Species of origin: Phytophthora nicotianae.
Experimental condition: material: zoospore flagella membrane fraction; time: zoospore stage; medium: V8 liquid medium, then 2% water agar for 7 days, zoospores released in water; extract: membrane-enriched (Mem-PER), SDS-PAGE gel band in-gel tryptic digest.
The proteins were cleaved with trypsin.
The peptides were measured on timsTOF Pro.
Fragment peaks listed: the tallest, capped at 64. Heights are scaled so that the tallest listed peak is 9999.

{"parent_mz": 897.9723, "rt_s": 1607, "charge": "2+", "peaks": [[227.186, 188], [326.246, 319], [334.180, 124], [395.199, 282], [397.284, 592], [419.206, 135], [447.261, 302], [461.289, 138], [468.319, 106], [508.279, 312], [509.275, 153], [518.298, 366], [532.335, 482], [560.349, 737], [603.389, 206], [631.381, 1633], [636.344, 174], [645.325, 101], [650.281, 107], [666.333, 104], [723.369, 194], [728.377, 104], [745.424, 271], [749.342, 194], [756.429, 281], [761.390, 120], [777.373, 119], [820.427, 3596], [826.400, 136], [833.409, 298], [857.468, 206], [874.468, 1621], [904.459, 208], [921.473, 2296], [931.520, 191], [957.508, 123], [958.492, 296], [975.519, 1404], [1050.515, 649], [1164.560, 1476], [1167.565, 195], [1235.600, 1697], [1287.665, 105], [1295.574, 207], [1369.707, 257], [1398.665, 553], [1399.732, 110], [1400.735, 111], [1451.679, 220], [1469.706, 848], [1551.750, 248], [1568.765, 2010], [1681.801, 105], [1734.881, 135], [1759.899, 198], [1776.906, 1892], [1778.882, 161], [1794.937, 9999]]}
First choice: LIVAYANETPSQLM(ox)TK 0.99
Chemical formula: C79H131N19O26S
Calculated monoisotopic mass: 1793.9233 Da
Precursor error: +3.7 ppm
Share of listed intensity explained: 83%
Taxon: Phytophthora nicotianae
Measured neutral mass: 1793.930 Da
Stretches of unproven order: M14-K16
Assigned peaks: 1794.937: p | 820.427: y7 | 921.473: y8 | 1568.765: y14 | 1235.600: y11 | 631.381: b6 | 874.468: b8 | 1164.560: y10 | 975.519: b9 | 1469.706: y13 | 560.349: b5 | 1050.515: y9 | 397.284: b4 | 1398.665: y12 | 326.246: b3 | 508.279: y4 | 447.261: int(IVAY) | 958.492: b9-NH3 | 395.199: y3 | 756.429: y7-CH4SO | 745.424: b7 | 1551.750: y14-NH3 | 1451.679: y13-H2O | 904.459: y8-NH3 | 603.389: a6 | 723.369: y6 | 636.344: y5 | 334.180: int(VAY) | 957.508: b9-H2O | 1400.735: b13 | 1287.665: b12